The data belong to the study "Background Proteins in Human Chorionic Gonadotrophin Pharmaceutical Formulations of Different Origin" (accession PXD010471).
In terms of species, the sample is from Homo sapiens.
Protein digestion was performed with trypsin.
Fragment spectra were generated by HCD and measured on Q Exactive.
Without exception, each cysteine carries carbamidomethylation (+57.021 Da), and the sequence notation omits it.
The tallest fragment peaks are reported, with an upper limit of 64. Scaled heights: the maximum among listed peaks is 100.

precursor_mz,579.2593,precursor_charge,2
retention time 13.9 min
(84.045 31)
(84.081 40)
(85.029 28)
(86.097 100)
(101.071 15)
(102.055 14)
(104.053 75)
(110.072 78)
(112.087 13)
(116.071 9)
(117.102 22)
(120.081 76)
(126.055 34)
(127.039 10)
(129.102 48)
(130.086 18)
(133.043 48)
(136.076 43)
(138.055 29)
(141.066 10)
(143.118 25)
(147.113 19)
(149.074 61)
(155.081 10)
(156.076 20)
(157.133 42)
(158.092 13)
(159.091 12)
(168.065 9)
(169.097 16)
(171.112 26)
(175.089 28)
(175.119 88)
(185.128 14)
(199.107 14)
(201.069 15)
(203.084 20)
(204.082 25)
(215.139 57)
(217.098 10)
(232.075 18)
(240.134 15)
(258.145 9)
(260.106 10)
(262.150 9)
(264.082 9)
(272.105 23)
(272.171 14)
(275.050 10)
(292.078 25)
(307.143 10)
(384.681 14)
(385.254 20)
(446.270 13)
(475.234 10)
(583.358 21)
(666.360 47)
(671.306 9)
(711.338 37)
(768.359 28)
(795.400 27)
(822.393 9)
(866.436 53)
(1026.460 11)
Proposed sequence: MCAEGYALSR
Confidence: 99%
Alternative assignments: none close
Elemental formula: C47H76N14O16S2
Monoisotopic mass: 1156.5005 Da
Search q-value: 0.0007
Source protein: Pro-epidermal growth factor (EGF, P01133)
Position in protein: 340-349
Protein's organism: Homo sapiens
Neutral mass: 1156.504 Da
Specificity: one end was not made by the enzyme
Fragment matches: 84.045 is imm. E-H2O | 86.097 is imm. L/I | 102.055 is imm. E | 104.053 is imm. M | 112.087 is imm. R-NH3 | 133.043 is imm. C(cam) | 136.076 is imm. Y | 158.092 is y1-NH3+ | 175.119 is y1+ | 262.150 is y2+ | 264.082 is a2+ | 292.078 is b2+ | 446.270 is y4+ | 666.360 is y6+ | 795.400 is y7+ | 866.436 is y8+ | 1026.460 is y9+